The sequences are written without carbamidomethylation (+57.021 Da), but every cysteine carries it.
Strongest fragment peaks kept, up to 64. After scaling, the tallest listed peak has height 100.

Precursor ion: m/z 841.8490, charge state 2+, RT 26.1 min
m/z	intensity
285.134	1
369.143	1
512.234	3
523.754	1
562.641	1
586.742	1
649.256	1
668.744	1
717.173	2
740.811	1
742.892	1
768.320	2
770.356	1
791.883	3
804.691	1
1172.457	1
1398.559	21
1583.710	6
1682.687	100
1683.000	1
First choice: FHPEPY[Phospho]GLEDDQR (0.90)
Mods: phosphorylation on Y6 | Formula: C71H100N19O27P | Precursor mass error: +3.6 ppm | Intensity explained: 83% | Cleavages seen: 3 of 12 | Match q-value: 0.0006 | Observed mass: 1681.683 Da | Order not shown by the fragments: P3-E4, P5-R13
Assigned peaks: y9 at 1172.457, y9(2+) at 586.742, y11 at 1398.559, y12(2+) at 768.320, b2 at 285.134, prec at 1682.687

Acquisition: Origin (species): Homo sapiens. The proteins had been digested by trypsin.